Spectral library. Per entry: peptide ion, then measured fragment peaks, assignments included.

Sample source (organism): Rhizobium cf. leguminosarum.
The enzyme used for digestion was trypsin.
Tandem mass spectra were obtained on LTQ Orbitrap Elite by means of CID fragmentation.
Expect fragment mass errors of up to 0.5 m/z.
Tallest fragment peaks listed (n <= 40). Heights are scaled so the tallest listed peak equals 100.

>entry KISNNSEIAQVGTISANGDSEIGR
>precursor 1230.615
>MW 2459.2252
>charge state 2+
561.10[25][y5] 733.17[8][y7] 847.19[10][y8] 886.29[10][b8] 918.27[11][y9] 940.27[8][b9-NH3]
957.39[8][b9] 1005.34[67][y10] 1006.35[20][y10 isotope] 1068.38[9][b10-NH3] 1085.44[11][b10] 1118.37[18][y11]
1167.36[12][b11-NH3] 1184.45[32][b11] 1185.45[16][b11 isotope] 1212.32[9] 1212.87[24] 1213.31[24]
1213.88[10] 1219.40[10][y12] 1259.39[8][y13-NH3] 1276.44[100][y13] 1277.45[34][y13 isotope] 1342.54[7][b13]
1375.53[56][y14] 1376.48[21][y14 isotope] 1438.58[12][b14-NH3] 1455.65[24][b14] 1456.69[12][b14 isotope] 1486.46[14][y15-NH3]
1487.70[9] 1503.57[26][y15] 1504.55[13][y15 isotope] 1557.62[8][y16-NH3] 1574.65[47][y16] 1575.55[22][y16 isotope]
1687.66[25][y17] 1688.70[16][y17 isotope] 1899.74[28][b19] 1900.86[13][b19 isotope]
//
ID confidence: firm, 99%